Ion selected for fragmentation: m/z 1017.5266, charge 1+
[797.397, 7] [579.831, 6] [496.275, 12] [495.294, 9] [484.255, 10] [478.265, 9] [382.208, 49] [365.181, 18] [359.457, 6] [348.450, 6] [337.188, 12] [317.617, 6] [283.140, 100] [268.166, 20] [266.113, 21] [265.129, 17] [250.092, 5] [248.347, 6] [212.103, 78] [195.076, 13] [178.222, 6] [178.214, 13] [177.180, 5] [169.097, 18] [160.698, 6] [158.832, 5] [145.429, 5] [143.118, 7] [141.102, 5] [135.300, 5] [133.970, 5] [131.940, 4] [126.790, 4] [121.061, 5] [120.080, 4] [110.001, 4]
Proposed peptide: NPAVIDFEL
ID confidence: 0.98
Lower-ranked matches: nothing close
PTMs: none | Theoretical neutral mass: 1016.5179 Da | Error: +1.4 ppm | Backbone bonds with an ion: 4 of 8 | Stretches of unproven order: N1-P2, D6-L9
Matched peaks: 120.080: imm F | 141.102: int(PA-CO) | 169.097: int(PA) | 212.103: b_2 | 268.166: int(PAV) | 283.140: b_3 | 365.181: b_4-NH3 | 382.208: b_4 | 478.265: b_5-NH3 | 495.294: b_5 | 496.275: int(PAVID)

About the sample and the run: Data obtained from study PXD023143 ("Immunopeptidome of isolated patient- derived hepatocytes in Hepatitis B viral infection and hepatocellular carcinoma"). This sample is of Homo sapiens origin. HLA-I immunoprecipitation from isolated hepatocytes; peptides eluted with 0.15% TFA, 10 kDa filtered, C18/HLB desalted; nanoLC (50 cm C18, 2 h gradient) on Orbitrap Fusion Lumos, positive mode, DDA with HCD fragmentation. Protease: none. The instrument in this experiment was Orbitrap Fusion Lumos; ions were fragmented by HCD.